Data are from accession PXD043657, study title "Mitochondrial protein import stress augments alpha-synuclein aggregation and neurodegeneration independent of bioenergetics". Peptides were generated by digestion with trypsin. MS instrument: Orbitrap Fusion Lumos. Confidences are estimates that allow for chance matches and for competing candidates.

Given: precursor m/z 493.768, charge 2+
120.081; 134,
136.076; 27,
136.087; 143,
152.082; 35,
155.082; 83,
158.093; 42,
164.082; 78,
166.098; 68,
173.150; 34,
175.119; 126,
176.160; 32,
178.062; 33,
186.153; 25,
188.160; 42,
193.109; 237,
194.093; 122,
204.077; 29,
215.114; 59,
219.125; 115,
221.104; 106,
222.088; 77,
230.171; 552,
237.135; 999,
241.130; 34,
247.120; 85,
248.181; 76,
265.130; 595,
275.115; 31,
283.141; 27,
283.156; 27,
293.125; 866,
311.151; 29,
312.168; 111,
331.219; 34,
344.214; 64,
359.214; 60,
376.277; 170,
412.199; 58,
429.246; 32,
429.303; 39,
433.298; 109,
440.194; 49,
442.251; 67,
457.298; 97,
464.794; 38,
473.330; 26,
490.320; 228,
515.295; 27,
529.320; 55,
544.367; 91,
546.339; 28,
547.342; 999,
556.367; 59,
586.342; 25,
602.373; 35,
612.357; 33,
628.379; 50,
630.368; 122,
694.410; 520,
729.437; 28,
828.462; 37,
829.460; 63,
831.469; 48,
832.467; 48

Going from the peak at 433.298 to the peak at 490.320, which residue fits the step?
The gap equals 57.022 and corresponds to glycine (G), which has a residue mass of 57.021.

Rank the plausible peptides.
  [+42.0106]-PNWGGGK[+229.1629] (confident)

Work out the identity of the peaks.
376.277 -> y1 +K[+229.1629]; 433.298 -> y2 +G; 490.320 -> y3 +G; 547.342 -> y4 +G; 440.194 -> b3 +[+42.0106]-PNW; 412.199 -> a3; 230.171 -> cleaved tag

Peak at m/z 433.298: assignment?
Identity of m/z 433.298: y2 - the last 2 residues (GK), charge 1+.